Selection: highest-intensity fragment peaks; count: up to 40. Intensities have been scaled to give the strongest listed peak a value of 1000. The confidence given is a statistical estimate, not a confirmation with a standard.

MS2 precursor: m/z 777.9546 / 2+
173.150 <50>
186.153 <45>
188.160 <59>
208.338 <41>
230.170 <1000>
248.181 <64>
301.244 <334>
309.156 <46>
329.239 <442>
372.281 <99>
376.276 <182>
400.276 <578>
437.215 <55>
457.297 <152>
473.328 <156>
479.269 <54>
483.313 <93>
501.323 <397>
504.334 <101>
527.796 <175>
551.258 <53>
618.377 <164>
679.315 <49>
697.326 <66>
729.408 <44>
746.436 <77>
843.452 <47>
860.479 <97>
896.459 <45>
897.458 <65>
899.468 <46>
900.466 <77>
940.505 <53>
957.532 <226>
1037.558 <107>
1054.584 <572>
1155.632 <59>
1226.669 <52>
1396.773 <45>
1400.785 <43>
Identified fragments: 230.17 (cleaved tag) | 301.24 (a1) | 309.16 (int PPN) | 329.24 (b1) | 372.28 (a2) | 376.28 (y1) | 400.28 (b2) | 437.22 (int PPNQ) | 473.33 (a3) | 479.27 (y6^2) | 483.31 (b3-H2O) | 501.32 (b3) | 504.33 (y2) | 527.80 (y7^2) | 551.26 (int PPNQN) | 618.38 (y3) | 679.32 (int PPNQNQ) | 729.41 (y4-NH3) | 746.44 (y4) | 843.45 (y5-NH3) | 860.48 (y5) | 940.51 (y6-NH3) | 957.53 (y6) | 1037.56 (y7-NH3) | 1054.58 (y7) | 1155.63 (y8) | 1226.67 (y9)
Best candidate: [+229.1629]-VATPPNQNQK[+229.1629] (confidence 0.99)
Molecular formula: C62[13C]8H117N17[15N]2O20; Calculated monoisotopic mass: 1553.8931 Da; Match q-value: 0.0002; Source protein: Transmembrane protein 214 (TMEM214, Q6NUQ4); Taxon: Homo sapiens; Stretches of unproven order: none

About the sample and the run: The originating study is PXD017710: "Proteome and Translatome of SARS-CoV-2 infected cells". The biological material was derived from Homo sapiens. Recorded for this sample: run type: fraction series; material: cells; fraction: 5. Peptides were produced with trypsin as the protease. Mass spectrometer Q Exactive HF, fragmentation HCD.